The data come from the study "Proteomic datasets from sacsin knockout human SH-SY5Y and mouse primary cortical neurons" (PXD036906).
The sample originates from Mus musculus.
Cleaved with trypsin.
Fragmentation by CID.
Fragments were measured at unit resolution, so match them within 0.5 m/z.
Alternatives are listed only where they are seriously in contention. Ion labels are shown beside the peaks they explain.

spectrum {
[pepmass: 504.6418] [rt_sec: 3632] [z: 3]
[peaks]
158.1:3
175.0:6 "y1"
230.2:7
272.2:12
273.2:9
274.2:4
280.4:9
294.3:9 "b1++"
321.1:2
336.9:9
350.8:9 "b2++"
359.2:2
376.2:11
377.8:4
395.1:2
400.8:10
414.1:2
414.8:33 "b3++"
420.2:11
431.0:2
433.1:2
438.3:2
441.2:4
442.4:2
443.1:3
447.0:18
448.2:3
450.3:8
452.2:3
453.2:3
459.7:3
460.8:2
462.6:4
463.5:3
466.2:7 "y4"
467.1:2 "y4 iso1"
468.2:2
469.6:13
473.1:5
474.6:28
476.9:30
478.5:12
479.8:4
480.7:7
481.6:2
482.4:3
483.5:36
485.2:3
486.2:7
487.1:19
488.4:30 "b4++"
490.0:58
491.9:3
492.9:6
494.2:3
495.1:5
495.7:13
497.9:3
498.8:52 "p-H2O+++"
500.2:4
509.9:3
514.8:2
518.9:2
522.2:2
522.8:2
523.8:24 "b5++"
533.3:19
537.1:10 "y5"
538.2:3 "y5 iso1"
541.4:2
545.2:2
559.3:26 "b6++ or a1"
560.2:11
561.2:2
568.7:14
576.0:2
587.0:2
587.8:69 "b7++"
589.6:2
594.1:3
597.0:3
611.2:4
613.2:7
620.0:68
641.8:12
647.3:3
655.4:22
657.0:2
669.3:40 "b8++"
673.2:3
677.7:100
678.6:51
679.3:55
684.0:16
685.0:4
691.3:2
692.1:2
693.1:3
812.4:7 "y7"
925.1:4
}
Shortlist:
- [+229.1629]-K[+229.1629]LQFAAGYR (almost certain, 99%)
PTMs: a TMT 6/10/11-plex tag on the N-terminus and a TMT 6/10/11-plex tag on K1 | Elemental formula: C65[13C]8H116N16[15N]2O16 | Calculated mass: 1510.9026 Da | Error: +0.7 ppm | Source protein: Contactin-associated protein 1 (Cntnap1, O54991) | Order taken from the database: A6-G7